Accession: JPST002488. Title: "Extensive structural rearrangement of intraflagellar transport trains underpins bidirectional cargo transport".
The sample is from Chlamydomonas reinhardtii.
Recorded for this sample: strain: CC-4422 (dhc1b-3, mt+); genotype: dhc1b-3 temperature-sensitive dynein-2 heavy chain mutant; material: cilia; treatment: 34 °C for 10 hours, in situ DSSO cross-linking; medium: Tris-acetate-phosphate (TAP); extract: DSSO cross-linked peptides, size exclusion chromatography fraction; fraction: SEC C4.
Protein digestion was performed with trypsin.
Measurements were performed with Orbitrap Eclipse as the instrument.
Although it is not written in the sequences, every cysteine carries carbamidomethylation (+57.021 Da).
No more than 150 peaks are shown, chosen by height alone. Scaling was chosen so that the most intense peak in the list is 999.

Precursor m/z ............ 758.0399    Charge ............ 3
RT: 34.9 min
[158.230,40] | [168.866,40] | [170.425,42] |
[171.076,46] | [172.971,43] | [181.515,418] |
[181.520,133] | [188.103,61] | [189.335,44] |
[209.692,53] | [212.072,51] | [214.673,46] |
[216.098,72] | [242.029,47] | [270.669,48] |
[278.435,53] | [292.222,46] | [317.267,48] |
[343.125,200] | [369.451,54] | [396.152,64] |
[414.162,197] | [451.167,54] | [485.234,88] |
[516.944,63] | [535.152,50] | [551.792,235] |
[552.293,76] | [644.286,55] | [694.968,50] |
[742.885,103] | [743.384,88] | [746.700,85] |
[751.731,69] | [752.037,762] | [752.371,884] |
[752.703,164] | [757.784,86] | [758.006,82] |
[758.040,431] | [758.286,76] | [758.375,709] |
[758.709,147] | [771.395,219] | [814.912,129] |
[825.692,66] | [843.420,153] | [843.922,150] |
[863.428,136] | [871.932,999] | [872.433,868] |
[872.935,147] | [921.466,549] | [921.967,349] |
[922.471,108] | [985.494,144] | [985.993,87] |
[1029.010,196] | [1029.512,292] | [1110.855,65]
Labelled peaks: 551.792 -> y10++, 742.885 -> y14++, 771.395 -> y15++ +G, 814.912 -> y16++ +S, 843.420 -> y17++ +G, 871.932 -> y18++ +G, 921.466 -> y19++ +V, 985.494 -> y21++ +GA, 1029.010 -> y22++ +S, 216.098 -> b2 +QS, 343.125 -> b4-NH3, 414.162 -> b5-NH3, 188.103 -> a2, 752.037 -> prec-H2O+++, 758.040 -> prec+++, 552.293 -> y10++ 13C, 743.384 -> y14++ 13C, 752.371 -> prec-H2O+++ 13C, 752.703 -> prec-H2O+++ 13C2, 758.375 -> prec+++ 13C, 758.709 -> prec+++ 13C2, 843.922 -> y17++ 13C, 872.433 -> y18++ 13C, 872.935 -> y18++ 13C2, 921.967 -> y19++ 13C, 922.471 -> y19++ 13C2, 985.993 -> y21++ 13C, 1029.512 -> y22++ 13C
Sequence: QSSGAVGGSGPGLDGGRPSSSLWR
Conf.: probable, 90%
Next best: nothing close
Molecular formula: C94H150N32O34 | Mass error: -0.6 ppm | Explained intensity: 78% | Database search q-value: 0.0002 | Protein: Protein kinase domain-containing protein (CHLRE_06g251050v5, A0A2K3DLY4) | Measured neutral mass: 2271.098 Da